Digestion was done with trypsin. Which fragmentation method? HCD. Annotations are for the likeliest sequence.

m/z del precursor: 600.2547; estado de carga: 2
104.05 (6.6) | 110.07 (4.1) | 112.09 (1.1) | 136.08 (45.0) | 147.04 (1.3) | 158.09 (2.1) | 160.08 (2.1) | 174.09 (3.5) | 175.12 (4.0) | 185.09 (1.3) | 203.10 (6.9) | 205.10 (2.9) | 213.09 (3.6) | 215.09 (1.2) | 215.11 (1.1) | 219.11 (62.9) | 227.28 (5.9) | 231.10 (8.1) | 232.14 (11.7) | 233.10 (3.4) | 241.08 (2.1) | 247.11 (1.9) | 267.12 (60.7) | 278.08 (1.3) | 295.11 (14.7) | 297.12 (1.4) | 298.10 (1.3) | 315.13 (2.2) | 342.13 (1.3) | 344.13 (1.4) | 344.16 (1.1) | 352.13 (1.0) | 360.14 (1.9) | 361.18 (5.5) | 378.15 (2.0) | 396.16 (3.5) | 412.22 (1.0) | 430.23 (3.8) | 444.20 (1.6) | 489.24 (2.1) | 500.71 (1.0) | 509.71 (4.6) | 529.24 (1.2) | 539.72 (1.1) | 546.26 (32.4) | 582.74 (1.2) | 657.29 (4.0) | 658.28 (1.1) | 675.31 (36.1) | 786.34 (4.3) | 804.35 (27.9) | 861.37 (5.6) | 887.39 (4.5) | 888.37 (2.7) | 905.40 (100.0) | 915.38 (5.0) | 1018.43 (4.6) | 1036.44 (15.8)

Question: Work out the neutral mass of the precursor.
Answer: Using (m/z − 1.00728) × 2, the mass is 1198.495 Da.

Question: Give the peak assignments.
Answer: 104.05 Imm-M; 112.09 Imm-R-17; 136.08 Imm-Y; 158.09 y1-17; 175.12 y1; 203.10 int(TE-28); 205.10 int(MT-28); 213.09 int(TE-18); 215.09 int(MT-18); 215.11 y2-17; 231.10 int(TE); 232.14 y2; 233.10 int(MT); 267.12 a2; 295.11 b2; 297.12 int(EGQ-18); 315.13 int(EGQ); 342.13 int(TEE-18); 344.16 y3-17; 360.14 int(TEE); 361.18 y3; 378.15 b3-18; 396.16 b3; 444.20 y8-18^2; 489.24 y4; 509.71 y9-18^2; 529.24 y5-17; 546.26 y5; 657.29 y6-18; 658.28 y6-17; 675.31 y6; 786.34 y7-18; 804.35 y7; 887.39 y8-18; 888.37 y8-17; 905.40 y8; 1018.43 y9-18; 1036.44 y9

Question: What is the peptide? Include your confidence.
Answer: YMTEEGQEGR (confidence 99%)

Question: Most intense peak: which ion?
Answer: m/z 905.40 is assigned as y8, that is, the last 8 residues (TEEGQEGR), charge 1+.

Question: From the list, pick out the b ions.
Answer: b2 and b3.

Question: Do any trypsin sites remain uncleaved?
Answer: It has none.

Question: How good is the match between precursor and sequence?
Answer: The computed m/z is 600.2535; the error is therefore +2.0 ppm.